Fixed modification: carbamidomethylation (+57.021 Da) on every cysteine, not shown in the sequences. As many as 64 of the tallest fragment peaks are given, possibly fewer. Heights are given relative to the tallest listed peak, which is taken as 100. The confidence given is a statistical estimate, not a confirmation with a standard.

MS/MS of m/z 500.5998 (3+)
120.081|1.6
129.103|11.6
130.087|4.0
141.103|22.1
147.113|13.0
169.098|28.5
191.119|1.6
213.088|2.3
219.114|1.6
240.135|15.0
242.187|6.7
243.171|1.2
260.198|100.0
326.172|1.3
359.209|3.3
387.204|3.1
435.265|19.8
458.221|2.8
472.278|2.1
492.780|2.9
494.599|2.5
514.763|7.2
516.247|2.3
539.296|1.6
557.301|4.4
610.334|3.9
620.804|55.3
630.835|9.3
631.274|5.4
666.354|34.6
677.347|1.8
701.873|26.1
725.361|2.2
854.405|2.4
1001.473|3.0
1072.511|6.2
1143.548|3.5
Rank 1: PAAFEDAGRLPDLK (99%)
Mods: none
Error: -0.3 ppm
Precursor neutral mass: 1498.778 Da
Residues the ladder does not order: A7-R9, P11-D12
Fragment assignments: imm(F) (120.081), y1-H2O (129.103), y1-NH3 (130.087), a2 (141.103), y1 (147.113), b2 (169.098), internal AF-CO (191.119), internal PD (213.088), internal AF (219.114), b3 (240.135), y2-H2O (242.187), y2-NH3 (243.171), y2 (260.198), internal LPD (326.172), a4 (359.209), b4 (387.204), y8++ (435.265), b9++ (458.221), y4 (472.278), y9++ (492.780), prec-H2O+++ (494.599), b10++ (514.763), b5 (516.247), y10++ (557.301), b12++ (620.804), y11++ (630.835), b6 (631.274), y12++ (666.354), b13++ (677.347), y13++ (701.873)

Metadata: Fragmented by HCD. Source: synthetic peptides.